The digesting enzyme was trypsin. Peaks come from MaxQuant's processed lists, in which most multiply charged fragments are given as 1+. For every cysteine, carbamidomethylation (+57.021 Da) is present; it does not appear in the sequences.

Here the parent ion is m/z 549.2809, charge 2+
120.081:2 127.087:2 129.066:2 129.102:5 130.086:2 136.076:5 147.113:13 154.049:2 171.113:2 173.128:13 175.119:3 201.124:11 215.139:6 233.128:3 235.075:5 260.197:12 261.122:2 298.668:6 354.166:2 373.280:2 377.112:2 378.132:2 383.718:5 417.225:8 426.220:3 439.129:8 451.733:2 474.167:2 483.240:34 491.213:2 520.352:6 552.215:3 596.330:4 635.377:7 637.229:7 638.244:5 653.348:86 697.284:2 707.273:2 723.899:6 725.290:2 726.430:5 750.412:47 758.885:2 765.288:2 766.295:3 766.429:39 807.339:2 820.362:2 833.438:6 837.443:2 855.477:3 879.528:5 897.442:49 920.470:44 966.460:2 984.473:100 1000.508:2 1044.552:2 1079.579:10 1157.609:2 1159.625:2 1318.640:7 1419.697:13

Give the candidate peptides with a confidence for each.
ISM(ox)N(deam)DFIIK
ID confidence: 0.99

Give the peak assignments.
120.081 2 imm. F
127.087 2 ?
129.066 2 ?
129.102 5 y1-18
130.086 2 y1-17
136.076 5 ?
147.113 13 y1
154.049 2 ?
171.113 2 ?
173.128 13 a2
175.119 3 ?
201.124 11 b2
215.139 6 ?
233.128 3 ?
235.075 5 internal SM(ox)
260.197 12 y2
261.122 2 ?
298.668 6 ?
354.166 2 ?
373.280 2 y3
377.112 2 ?
378.132 2 internal N(deam)DF
383.718 5 ?
417.225 8 ?
426.220 3 ?
439.129 8 ?
451.733 2 ?
474.167 2 ?
483.240 34 ?
491.213 2 internal N(deam)DFI
520.352 6 y4
552.215 3 ?
596.330 4 ?
635.377 7 y5
637.229 7 ?
638.244 5 ?
653.348 86 ?
697.284 2 a6
707.273 2 b6-18
723.899 6 ?
725.290 2 b6
726.430 5 ?
750.412 47 y6
758.885 2 ?
765.288 2 ?
766.295 3 ?
766.429 39 ?
807.339 2 ?
820.362 2 b7-18
833.438 6 y7-64
837.443 2 ?
855.477 3 ?
879.528 5 ?
897.442 49 y7
920.470 44 y8-64
966.460 2 y8-18
984.473 100 y8
1000.508 2 ?
1044.552 2 ?
1079.579 10 ?
1157.609 2 ?
1159.625 2 ?
1318.640 7 ?
1419.697 13 ?

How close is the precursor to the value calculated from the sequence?
The computed m/z is 549.2810; the error is therefore -0.2 ppm.

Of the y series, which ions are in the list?
y1, y2, y3, y4, y5, y6, y7 and y8.